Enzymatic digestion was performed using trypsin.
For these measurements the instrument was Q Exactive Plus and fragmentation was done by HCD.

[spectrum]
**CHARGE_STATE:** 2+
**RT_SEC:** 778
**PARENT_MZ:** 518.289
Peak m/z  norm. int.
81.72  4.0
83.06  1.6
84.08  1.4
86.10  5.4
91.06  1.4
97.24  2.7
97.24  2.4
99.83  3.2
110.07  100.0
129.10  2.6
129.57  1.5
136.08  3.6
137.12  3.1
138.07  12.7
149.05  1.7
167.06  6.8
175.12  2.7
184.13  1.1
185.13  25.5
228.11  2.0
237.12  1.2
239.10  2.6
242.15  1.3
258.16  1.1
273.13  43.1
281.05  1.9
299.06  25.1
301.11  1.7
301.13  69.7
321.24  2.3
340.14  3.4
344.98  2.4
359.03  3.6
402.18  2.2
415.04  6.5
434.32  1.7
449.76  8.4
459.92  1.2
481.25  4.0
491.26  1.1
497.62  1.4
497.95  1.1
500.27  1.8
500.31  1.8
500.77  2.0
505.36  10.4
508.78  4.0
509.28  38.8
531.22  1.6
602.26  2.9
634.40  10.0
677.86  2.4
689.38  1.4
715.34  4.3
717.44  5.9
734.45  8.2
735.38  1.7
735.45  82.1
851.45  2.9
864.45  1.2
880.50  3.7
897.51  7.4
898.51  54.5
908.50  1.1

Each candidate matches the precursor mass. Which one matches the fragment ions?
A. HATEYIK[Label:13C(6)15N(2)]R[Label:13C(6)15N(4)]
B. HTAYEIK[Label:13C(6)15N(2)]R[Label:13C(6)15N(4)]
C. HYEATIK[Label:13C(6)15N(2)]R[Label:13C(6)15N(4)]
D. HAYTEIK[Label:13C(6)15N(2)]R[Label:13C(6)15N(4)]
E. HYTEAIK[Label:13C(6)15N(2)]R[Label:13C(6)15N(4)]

Answer E: HYTEAIK[Label:13C(6)15N(2)]R[Label:13C(6)15N(4)].

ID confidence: almost certain, 99%
Assigned peaks: 110.07 imm(H); 735.45 y6; 301.13 b2; 898.51 y7; 273.13 a2; 509.28 precursor-H2O++; 185.13 y1; 505.36 y4; 634.40 y5; 449.76 y7++; 717.44 y6-H2O; 86.10 imm(L/I); 715.34 b6; 880.50 y7-H2O; 136.08 imm(Y); 602.26 b5; 851.45 b7; 321.24 y2; 402.18 b3; 434.32 y3; 531.22 b4